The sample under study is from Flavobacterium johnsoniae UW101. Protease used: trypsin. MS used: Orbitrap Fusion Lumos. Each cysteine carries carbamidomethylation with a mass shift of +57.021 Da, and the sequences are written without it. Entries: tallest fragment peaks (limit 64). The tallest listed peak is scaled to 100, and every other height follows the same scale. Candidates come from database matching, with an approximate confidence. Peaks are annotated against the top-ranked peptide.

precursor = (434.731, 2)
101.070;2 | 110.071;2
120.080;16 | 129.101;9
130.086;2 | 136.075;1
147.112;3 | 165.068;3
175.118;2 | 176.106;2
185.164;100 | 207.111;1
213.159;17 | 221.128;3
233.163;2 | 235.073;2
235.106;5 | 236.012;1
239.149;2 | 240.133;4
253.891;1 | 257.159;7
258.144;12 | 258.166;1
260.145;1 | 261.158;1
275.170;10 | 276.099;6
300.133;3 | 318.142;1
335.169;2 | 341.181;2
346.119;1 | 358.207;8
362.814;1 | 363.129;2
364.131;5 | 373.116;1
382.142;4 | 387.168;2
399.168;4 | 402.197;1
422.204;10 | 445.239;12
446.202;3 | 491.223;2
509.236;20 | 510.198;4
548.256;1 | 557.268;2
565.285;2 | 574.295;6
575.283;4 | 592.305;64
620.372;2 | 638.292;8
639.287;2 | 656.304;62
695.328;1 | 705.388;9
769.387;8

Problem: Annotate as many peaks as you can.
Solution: 101.070: Imm-Q | 120.080: Imm-F | 129.101: y1-H2O | 130.086: y1-NH3 | 147.112: y1 | 185.164: a2 | 207.111: internal FS-CO | 213.159: b2 | 233.163: internal IF-CO | 235.073: internal SM[Oxidation] | 235.106: internal FS | 257.159: y2-H2O | 258.144: y2-NH3 | 261.158: internal IF | 275.170: y2 | 276.099: internal M[Oxidation]Q | 358.207: y3-CH4SO | 363.129: internal SM[Oxidation]Q | 364.131: internal FSM[Oxidation]-H2O | 382.142: internal FSM[Oxidation] | 422.204: y3 | 445.239: y4-CH4SO | 491.223: y4-H2O | 509.236: y4 | 510.198: internal FSM[Oxidation]Q | 592.305: y5-CH4SO | 638.292: y5-H2O | 656.304: y5 | 705.388: y6-CH4SO | 769.387: y6

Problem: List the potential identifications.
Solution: {"VIFSM[Oxidation]QK": "99%"}

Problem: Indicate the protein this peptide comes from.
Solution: Energy-dependent translational throttle protein EttA (ettA, A5FFT5), residues 7 to 13.

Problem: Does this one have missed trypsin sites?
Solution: It has none.

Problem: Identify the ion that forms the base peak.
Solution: m/z 185.164: a2, the first 2 residues (VI), charge 1+, minus CO.